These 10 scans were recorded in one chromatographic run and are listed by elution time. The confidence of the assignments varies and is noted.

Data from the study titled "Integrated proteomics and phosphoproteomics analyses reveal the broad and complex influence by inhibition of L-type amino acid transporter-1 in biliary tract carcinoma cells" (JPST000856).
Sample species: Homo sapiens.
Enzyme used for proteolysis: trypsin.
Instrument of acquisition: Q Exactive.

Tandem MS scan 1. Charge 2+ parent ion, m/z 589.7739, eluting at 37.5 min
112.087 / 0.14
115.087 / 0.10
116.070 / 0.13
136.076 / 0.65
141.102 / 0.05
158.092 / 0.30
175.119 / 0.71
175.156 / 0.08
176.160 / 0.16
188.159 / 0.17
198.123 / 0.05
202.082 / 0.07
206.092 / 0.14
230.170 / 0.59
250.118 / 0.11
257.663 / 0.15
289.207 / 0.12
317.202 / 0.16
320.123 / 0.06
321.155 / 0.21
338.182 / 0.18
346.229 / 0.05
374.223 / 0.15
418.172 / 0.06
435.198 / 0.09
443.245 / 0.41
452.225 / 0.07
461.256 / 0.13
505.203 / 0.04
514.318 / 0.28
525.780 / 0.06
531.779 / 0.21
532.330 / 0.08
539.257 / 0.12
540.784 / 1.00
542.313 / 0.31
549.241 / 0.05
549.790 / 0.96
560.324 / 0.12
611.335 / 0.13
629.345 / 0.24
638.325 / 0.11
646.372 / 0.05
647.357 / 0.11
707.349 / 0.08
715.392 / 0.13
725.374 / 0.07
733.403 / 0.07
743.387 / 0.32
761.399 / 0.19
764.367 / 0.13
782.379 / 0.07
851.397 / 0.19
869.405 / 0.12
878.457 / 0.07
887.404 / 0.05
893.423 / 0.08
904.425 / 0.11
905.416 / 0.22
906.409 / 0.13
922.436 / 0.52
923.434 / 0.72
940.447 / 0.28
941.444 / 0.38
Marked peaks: 175.119 y1, 338.182 y2, 452.225 y3, 539.257 y4, 638.325 y5, 317.202 b1, 374.223 b2, 158.092 y1-NH3, 321.155 y2-NH3, 435.198 y3-NH3, 707.349 y6-H3PO4, 764.367 y7-H3PO4, 443.245 b3-H3PO4, 542.313 b4-H3PO4, 629.345 b5-H3PO4, 743.387 b6-H3PO4, 289.207 a1, 346.229 a2, 540.784 parent-H3PO4(2+), 202.082 internal SN, 112.087 imm R-NH3, 136.076 imm Y, 230.170 tag ion
Peptide: [TMT6plex]-SGS[Phospho]VSNYR
Confidence: fairly confident, 90%
Lower-ranked matches: [TMT6plex]-SGSVS[Phospho]NYR (doubtful, 10%)
Error: +0.1 ppm; Stretches of unproven order: none

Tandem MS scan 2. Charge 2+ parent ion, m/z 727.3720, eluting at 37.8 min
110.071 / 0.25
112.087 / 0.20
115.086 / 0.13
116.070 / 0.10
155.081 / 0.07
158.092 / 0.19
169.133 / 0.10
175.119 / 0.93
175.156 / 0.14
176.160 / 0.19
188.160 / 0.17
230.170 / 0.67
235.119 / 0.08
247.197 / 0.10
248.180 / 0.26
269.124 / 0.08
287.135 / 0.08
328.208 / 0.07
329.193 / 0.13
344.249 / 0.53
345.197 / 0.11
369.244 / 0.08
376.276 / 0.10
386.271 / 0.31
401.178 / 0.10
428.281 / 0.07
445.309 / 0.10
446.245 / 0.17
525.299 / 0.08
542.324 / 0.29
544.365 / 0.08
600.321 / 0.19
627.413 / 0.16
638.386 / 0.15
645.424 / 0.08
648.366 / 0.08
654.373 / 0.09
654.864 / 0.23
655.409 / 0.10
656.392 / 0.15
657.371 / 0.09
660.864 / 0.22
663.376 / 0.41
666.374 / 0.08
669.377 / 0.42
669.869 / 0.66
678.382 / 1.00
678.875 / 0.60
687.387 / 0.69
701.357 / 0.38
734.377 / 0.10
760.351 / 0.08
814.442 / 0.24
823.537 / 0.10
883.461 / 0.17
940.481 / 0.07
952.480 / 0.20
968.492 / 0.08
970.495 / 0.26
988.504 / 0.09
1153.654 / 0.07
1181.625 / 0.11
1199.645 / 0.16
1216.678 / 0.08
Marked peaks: 175.119 y1, 701.357 y6, 814.442 y7, 386.271 b1, 158.092 y1-NH3, 287.135 y2-NH3, 401.178 y3-NH3, 883.461 y8-H3PO4, 970.495 y9-H3PO4, 542.324 b3-H3PO4, 655.409 b4-H3PO4, 1181.625 b9-H3PO4, 445.309 a2, 678.382 parent-H3PO4(2+), 112.087 imm R-NH3, 230.170 tag ion
Peptide: [TMT6plex]-RSS[Phospho]LPVSNER
Confidence: fairly confident, 95%
Lower-ranked matches: nothing close
Error: +0.4 ppm; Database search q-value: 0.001; Stretches of unproven order: S2-S3, P5-E9

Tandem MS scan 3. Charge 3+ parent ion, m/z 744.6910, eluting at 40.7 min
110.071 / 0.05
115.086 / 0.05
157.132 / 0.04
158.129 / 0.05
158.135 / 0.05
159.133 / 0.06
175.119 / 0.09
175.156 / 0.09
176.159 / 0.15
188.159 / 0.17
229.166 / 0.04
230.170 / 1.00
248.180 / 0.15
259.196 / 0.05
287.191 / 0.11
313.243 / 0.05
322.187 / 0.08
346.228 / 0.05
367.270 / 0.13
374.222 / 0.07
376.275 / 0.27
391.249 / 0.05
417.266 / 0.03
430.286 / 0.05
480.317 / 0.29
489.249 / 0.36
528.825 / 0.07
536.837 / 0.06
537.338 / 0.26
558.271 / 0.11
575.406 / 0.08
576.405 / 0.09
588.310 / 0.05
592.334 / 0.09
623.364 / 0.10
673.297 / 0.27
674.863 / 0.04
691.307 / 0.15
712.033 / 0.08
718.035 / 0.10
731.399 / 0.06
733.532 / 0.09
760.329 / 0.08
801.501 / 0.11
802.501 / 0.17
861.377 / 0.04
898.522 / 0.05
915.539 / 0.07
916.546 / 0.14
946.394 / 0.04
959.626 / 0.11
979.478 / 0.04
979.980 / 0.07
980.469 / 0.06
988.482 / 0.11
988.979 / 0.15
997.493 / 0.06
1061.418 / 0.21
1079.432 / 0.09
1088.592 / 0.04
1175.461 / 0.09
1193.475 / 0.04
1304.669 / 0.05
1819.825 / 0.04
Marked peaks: 376.275 y1, 733.532 y2, 367.270 y2(2+), 959.626 y4, 480.317 y4(2+), 537.338 y5(2+), 623.364 y7(2+), 287.191 b1, 374.222 b2, 489.249 b3, 691.307 b5, 528.825 y5-NH3(2+), 558.271 b4-H2O, 673.297 b5-H2O, 760.329 b6-H3PO4, 946.394 b8-H3PO4, 1061.418 b9-H3PO4, 1175.461 b10-H3PO4, 259.196 a1, 346.228 a2, 712.033 parent-H3PO4(3+), 230.170 tag ion
Peptide: [TMT6plex]-GSDSDS[Phospho]EGDNPEK[TMT6plex]K[TMT6plex]
Confidence: leaning, 70%
Lower-ranked matches: [TMT6plex]-GSDS[Phospho]DSEGDNPEK[TMT6plex]K[TMT6plex] (doubtful, 30%)

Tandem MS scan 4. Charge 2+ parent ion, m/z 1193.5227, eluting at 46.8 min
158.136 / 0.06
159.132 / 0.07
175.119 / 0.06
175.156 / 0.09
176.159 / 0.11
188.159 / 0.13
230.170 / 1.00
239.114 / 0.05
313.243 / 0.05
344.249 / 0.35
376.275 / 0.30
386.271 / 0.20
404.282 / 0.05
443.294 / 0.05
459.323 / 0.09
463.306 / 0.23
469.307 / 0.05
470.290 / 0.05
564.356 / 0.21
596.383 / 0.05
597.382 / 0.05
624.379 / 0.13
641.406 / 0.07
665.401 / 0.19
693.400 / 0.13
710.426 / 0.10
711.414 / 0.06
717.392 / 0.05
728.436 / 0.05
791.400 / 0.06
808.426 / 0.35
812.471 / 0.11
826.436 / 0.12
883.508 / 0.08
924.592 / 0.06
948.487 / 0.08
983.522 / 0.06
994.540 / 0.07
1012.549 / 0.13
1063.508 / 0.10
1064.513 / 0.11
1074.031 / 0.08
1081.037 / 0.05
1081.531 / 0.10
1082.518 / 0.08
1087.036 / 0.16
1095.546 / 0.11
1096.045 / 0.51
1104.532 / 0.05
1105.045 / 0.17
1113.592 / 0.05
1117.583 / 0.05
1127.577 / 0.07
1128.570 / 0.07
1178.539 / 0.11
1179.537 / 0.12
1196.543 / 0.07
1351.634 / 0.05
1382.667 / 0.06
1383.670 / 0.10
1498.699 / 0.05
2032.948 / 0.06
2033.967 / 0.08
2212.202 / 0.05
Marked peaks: 376.275 y1, 463.306 y2, 564.356 y3, 665.401 y4, 812.471 y5, 883.508 y6, 1012.549 y7, 1127.577 y8, 386.271 b1, 624.379 b3, 994.540 y7-H2O, 1382.667 y11-H3PO4, 469.307 b2-H2O, 470.290 b2-NH3, 693.400 b4-H3PO4, 808.426 b5-H3PO4, 459.323 a2, 596.383 a3, 230.170 tag ion, 1383.670 y11-H3PO4+i
Peptide: [TMT6plex]-RTHS[Phospho]DAS[Phospho]DDEAFTTSK[TMT6plex]
Confidence: confident, 98%
Lower-ranked matches: nothing close
Error: +0.7 ppm; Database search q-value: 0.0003; Stretches of unproven order: T2-H3, S4-D8

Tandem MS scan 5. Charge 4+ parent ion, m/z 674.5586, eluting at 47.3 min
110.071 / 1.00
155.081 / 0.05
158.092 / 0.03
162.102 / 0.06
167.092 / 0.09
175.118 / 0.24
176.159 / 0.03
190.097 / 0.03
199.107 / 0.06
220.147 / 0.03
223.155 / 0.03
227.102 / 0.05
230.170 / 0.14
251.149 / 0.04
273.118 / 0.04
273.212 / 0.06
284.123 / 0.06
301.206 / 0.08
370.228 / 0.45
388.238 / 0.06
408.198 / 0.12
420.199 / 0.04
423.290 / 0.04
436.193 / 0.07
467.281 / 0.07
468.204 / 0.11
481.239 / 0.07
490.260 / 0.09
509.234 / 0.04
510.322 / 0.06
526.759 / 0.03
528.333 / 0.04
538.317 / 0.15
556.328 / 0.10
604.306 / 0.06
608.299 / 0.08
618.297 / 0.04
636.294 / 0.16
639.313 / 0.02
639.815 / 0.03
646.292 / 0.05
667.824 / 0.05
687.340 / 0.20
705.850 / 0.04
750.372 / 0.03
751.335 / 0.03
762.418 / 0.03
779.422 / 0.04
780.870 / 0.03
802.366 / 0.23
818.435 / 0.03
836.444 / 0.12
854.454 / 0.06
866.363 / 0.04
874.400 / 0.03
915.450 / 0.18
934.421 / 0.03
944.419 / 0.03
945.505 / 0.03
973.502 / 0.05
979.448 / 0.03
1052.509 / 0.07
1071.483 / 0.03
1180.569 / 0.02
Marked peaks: 175.118 y1, 490.260 y4, 604.306 y5, 751.335 y6, 866.363 y7, 979.448 y8, 301.206 b1, 468.204 b2, 636.294 b4, 934.421 b8, 1071.483 b9, 158.092 y1-NH3, 273.118 y2-NH3, 687.340 y6-CH4SO, 802.366 y7-CH4SO, 915.450 y8-CH4SO, 1052.509 y9-CH4SO, 1180.569 y11-CH4SO, 944.419 y18-H2O(2+), 370.228 b2-H3PO4, 467.281 b3-H3PO4, 538.317 b4-H3PO4, 779.422 b7-H3PO4, 836.444 b8-H3PO4, 973.502 b9-H3PO4, 705.850 b14-H3PO4(2+), 273.212 a1, 608.299 a4, 155.081 internal PG, 199.107 internal PE-CO, 223.155 internal HL-CO, 227.102 internal PE, 251.149 internal HL, 284.123 internal PEG, 436.193 internal PGSGH, 509.234 internal PEGPGA, 110.071 imm H, 230.170 tag ion
Peptide: [TMT6plex]-AS[Phospho]PAPGSGHPEGPGAHLDM[Oxidation]NSLDR
Confidence: confident, 99%
Lower-ranked matches: nothing close
Error: -0.3 ppm; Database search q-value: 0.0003; Stretches of unproven order: P3-A4, P5-G8, P10-H16, S21-D23

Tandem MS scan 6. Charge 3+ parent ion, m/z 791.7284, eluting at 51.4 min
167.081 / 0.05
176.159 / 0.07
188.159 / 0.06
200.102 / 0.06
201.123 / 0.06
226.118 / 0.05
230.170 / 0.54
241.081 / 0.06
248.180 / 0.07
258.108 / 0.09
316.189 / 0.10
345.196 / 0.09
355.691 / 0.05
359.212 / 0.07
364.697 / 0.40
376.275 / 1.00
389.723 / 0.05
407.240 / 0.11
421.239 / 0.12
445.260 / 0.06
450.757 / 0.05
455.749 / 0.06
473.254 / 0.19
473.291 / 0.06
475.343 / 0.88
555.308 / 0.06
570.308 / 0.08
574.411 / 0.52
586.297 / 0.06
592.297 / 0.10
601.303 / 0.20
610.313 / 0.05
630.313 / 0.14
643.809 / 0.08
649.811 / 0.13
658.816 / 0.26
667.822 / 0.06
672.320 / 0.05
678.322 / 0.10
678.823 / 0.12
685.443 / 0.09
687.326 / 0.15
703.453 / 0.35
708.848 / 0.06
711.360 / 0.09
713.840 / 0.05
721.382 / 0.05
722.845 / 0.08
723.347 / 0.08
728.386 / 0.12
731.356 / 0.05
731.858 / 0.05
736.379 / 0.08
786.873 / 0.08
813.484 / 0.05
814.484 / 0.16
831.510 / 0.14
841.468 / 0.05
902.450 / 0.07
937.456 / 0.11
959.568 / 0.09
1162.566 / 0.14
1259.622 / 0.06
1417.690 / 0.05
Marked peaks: 376.275 y1, 475.343 y2, 574.411 y3, 703.453 y4, 831.510 y5, 959.568 y7, 672.320 y17(3+), 359.212 b1, 685.443 y4-H2O, 814.484 y5-NH3, 1417.690 y12-NH3, 555.308 b3-NH3, 728.386 b5-H3PO4, 364.697 b5-H3PO4(2+), 841.468 b6-H3PO4, 421.239 b6-H3PO4(2+), 601.303 b10-H3PO4(2+), 658.816 b11-H3PO4(2+), 687.326 b12-H3PO4(2+), 722.845 b13-H3PO4(2+), 786.873 b14-H3PO4(2+), 200.102 internal AQ, 201.123 internal LS, 258.108 internal QE, 230.170 tag ion, 723.347 b13-H3PO4(2+)+i
Peptide: [TMT6plex]-ERGSS[Phospho]LSGTDDGAQEVVK[TMT6plex]
Confidence: leaning, 75%
Lower-ranked matches: [TMT6plex]-ERGS[Phospho]SLSGTDDGAQEVVK[TMT6plex] (doubtful, 25%)

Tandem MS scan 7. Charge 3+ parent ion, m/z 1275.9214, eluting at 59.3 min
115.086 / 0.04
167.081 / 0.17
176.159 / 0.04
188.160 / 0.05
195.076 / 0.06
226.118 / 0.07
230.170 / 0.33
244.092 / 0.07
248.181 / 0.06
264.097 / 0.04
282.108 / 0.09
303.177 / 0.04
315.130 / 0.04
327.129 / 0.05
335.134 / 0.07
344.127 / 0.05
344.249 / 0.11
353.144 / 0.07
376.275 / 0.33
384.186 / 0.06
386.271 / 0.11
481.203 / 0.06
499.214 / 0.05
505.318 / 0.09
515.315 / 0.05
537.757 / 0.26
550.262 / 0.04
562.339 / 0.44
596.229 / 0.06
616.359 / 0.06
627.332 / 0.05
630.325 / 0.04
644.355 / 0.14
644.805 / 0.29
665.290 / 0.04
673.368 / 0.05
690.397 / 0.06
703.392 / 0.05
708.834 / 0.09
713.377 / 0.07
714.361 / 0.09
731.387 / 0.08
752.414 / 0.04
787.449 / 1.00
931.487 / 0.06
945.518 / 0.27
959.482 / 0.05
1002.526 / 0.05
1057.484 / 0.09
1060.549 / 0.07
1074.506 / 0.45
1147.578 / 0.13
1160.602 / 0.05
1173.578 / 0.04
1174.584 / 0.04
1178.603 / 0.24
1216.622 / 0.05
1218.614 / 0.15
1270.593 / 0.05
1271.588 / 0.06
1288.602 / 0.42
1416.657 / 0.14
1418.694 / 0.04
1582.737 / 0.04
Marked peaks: 376.275 y1, 505.318 y2, 562.339 y3, 690.397 y4, 787.449 y5, 945.518 y7, 1060.549 y8, 1147.578 y9, 1218.614 y10, 386.271 b1, 515.315 b2, 644.355 b3, 731.387 b4, 959.482 b6, 1074.506 b7, 537.757 b7(2+), 1173.578 b8, 1288.602 b9, 644.805 b9(2+), 1416.657 b10, 708.834 b10(2+), 673.368 y4-NH3, 627.332 b3-NH3, 713.377 b4-H2O, 714.361 b4-NH3, 1057.484 b7-NH3, 1270.593 b9-H2O, 1582.737 b12-H3PO4, 616.359 a3, 703.392 a4, 931.487 a6, 226.118 internal QP, 244.092 internal DQ, 315.130 internal AQD, 344.127 internal PMD, 384.186 internal PSAQ, 499.214 internal PSAQD, 230.170 tag ion, 1174.584 b8+i, 1271.588 b9-H2O+i
Peptide: [TMT6plex]-REESPMDVDQPS[Phospho]PSAQDTQSIASDGTPQGEK[TMT6plex]
Confidence: tentative, 50%
Lower-ranked matches: [TMT6plex]-REESPMDVDQPSPSAQDT[Phospho]QSIASDGTPQGEK[TMT6plex] (doubtful, 20%); [TMT6plex]-REESPMDVDQPSPSAQDTQS[Phospho]IASDGTPQGEK[TMT6plex] (doubtful, 20%); [TMT6plex]-REESPMDVDQPSPS[Phospho]AQDTQSIASDGTPQGEK[TMT6plex] (doubtful, 10%)

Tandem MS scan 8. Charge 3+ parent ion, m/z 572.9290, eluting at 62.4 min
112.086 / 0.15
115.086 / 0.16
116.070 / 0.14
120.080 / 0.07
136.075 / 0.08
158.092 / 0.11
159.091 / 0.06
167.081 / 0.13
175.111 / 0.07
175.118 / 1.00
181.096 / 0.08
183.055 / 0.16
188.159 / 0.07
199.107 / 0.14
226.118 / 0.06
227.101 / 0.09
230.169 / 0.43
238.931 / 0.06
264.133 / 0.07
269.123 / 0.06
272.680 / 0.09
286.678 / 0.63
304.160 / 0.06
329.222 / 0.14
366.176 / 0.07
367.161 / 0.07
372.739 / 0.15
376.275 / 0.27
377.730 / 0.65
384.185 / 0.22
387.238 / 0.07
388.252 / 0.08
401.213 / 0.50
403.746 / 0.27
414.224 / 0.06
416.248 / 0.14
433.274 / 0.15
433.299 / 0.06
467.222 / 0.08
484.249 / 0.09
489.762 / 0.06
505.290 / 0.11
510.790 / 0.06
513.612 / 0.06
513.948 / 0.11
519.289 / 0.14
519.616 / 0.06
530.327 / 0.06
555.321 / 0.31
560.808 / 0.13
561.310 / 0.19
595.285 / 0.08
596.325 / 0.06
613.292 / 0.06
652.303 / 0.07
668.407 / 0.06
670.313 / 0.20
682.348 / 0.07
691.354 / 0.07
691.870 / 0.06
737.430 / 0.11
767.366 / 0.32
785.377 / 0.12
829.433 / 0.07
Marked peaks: 175.118 y1, 304.160 y2, 401.213 y3, 416.248 b1, 286.678 b2(2+), 158.092 y1-NH3, 384.185 y3-NH3, 484.249 y4-H3PO4, 613.292 y5-H3PO4, 670.313 y6-H3PO4, 767.366 y7-H3PO4, 555.321 b2-NH3, 668.407 b3-NH3, 377.730 b4-H3PO4(2+), 519.289 b7-H3PO4(2+), 388.252 a1, 199.107 internal PE-CO, 227.101 internal PE, 112.086 imm R-NH3, 159.091 imm W, 230.169 tag ion
Peptide: [TMT6plex]-WRLS[Phospho]PGET[Phospho]PER
Confidence: confident, 99%
Lower-ranked matches: nothing close
Error: +0.9 ppm; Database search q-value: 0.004; Stretches of unproven order: L3-T8

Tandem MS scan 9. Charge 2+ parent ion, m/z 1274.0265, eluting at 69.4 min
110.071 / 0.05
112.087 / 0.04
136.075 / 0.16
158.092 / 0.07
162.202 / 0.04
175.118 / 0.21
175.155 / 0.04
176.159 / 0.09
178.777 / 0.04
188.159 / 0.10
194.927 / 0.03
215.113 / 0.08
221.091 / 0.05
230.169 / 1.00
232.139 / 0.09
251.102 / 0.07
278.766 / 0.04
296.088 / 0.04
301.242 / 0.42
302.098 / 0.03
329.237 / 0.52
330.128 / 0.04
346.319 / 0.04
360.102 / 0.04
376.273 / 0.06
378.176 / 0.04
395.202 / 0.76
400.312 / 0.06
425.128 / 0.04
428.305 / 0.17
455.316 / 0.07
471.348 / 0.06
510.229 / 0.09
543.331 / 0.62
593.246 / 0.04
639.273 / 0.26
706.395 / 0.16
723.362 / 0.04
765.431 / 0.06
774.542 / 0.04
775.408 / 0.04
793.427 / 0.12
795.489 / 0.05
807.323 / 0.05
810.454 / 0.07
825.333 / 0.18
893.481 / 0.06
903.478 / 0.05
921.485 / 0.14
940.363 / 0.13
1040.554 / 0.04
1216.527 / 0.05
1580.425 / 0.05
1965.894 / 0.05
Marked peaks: 175.118 y1, 232.139 y2, 395.202 y3, 510.229 y4, 639.273 y5, 825.333 y7, 940.363 y8, 329.237 b1, 428.305 b2, 543.331 b3, 706.395 b4, 793.427 b5, 921.485 b6, 158.092 y1-NH3, 215.113 y2-NH3, 378.176 y3-NH3, 807.323 y7-H2O, 903.478 b6-H2O, 301.242 a1, 400.312 a2, 765.431 a5, 221.091 internal YG, 251.102 internal YS, 302.098 internal DDA, 360.102 internal DED, 112.087 imm R-NH3, 136.075 imm Y, 230.169 tag ion
Peptide: [TMT6plex]-VVDYSQFQES[Phospho]DDADEDYGR
Confidence: confident, 99%
Lower-ranked matches: nothing close
Error: +2.3 ppm; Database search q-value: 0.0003; Stretches of unproven order: F7-D11, A13-D14

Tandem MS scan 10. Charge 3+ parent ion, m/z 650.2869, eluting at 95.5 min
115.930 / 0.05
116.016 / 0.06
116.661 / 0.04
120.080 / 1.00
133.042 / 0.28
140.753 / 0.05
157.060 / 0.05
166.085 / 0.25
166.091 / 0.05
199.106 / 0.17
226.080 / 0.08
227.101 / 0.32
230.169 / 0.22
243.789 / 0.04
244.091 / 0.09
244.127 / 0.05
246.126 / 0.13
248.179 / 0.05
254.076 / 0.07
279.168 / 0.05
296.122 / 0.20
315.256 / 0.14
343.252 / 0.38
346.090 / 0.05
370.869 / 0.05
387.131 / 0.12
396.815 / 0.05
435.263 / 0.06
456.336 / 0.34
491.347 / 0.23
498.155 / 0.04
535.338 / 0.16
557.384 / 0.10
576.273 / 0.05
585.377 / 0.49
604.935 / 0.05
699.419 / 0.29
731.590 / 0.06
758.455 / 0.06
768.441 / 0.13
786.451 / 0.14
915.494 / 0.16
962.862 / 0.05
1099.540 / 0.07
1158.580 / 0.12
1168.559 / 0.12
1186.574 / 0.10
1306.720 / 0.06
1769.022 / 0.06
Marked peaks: 166.085 y1, 279.168 y2, 343.252 b1, 456.336 b2, 585.377 b3, 699.419 b4, 786.451 b5, 915.494 b6, 768.441 b5-H2O, 1099.540 b8-H2O, 1186.574 b9-H3PO4, 315.256 a1, 557.384 a3, 758.455 a5, 199.106 internal PE-CO, 226.080 internal EN-H2O, 227.101 internal PE, 244.091 internal EN, 387.131 internal PEC[Carbamidomethyl], 120.080 imm F, 133.042 imm C(cam), 230.169 tag ion
Peptide: [TMT6plex]-ILENSEDSS[Phospho]PEC[Carbamidomethyl]LF
Confidence: leaning, 65%
Lower-ranked matches: [TMT6plex]-ILENSEDS[Phospho]SPEC[Carbamidomethyl]LF (doubtful, 35%)